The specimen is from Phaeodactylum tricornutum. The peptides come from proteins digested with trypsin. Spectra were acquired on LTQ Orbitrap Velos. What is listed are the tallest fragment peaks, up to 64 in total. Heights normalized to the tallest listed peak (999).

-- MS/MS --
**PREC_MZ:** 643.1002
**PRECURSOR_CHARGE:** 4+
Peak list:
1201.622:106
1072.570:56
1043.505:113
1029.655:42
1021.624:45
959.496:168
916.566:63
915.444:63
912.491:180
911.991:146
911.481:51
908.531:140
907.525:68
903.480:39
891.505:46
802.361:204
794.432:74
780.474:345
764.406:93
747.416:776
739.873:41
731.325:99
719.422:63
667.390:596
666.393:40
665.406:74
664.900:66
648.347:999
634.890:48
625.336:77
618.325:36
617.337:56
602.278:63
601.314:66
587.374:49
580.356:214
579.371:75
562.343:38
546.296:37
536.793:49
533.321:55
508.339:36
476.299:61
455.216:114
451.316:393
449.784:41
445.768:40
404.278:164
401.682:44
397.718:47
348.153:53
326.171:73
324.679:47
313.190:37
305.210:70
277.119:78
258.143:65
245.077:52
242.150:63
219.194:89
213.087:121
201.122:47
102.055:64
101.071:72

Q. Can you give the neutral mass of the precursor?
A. A neutral mass of 2568.372 Da follows from (m/z − 1.00728) × 4.

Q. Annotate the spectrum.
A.
648.347: b3
747.416: b4
667.390: y3
451.316: y1
780.474: y4
580.356: y2
912.491: y13++ M+1
959.496: b6
404.278: b1
911.991: y13++
908.531: y5
213.087: internal PD
1201.622: b8
731.325: internal PDLEFE
277.119: internal EF
326.171: internal PDL
101.071: imm Q
305.210: whole tag
102.055: imm E
602.278: internal PDLEF
242.150: internal LQ
719.422: a4
1072.570: b7
533.321: b2
348.153: internal FEA
245.077: internal ED
201.122: internal LS
891.505: y5-NH3
1021.624: y6
445.768: y5-H2O++
903.480: y13-NH3++
562.343: y2-H2O

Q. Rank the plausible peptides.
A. {"[iTRAQ8plex]-VEDVPDLEFEALQLSEK[iTRAQ8plex]": "99%"}

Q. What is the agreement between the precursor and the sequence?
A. m/z (calc) = 643.1019; error = -2.6 ppm.

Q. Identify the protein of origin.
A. Arginase (PTTT1_LOCUS21982, A0A8J9S5Z0), residues 33 to 49.

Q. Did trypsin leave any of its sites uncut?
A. No.